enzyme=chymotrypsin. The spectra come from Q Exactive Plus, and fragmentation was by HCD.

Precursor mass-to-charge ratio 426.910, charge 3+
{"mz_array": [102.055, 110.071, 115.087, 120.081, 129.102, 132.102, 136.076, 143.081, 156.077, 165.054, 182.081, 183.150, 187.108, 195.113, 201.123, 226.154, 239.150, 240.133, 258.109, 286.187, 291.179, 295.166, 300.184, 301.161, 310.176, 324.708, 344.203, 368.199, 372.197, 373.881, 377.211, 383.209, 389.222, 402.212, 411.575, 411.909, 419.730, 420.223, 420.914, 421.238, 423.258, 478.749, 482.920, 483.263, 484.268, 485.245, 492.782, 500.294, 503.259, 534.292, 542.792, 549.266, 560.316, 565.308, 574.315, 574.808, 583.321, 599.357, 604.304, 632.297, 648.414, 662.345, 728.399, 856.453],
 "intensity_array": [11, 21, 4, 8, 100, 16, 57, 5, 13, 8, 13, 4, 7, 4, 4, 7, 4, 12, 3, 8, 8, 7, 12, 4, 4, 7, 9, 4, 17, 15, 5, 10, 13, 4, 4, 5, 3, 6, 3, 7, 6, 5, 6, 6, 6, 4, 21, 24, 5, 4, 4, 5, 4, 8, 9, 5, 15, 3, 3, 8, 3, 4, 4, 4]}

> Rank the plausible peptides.
RSGAKVEQKYL, near certain

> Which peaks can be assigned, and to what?
imm Y: 136.08
b5: 500.29
b9^2: 492.78
b4: 372.20
y1: 132.10
b6^2: 300.18
imm E: 102.06
b10^2: 574.32
a4: 344.20
b6-18^2: 291.18
b10-18^2: 565.31
parent-17^3: 421.24
y2: 295.17
y3: 423.26
b9-17^2: 484.27
b5-17: 483.26
b8-17^2: 420.22
int(EQKY): 549.27
b3: 301.16
b7: 728.40
y5-18: 662.35
b8: 856.45
y4-17: 534.29
b6: 599.36
b8-18^2: 419.73

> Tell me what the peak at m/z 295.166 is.
m/z 295.166 is due to y2, that is, the last 2 residues (YL), charge 1+.

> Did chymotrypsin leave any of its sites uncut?
Count: 1. Location: after Y10.

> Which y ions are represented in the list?
y1, y2 and y3.

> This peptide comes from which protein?
Leucine--tRNA ligase, mitochondrial (LARS2, Q15031), residues 228 to 238.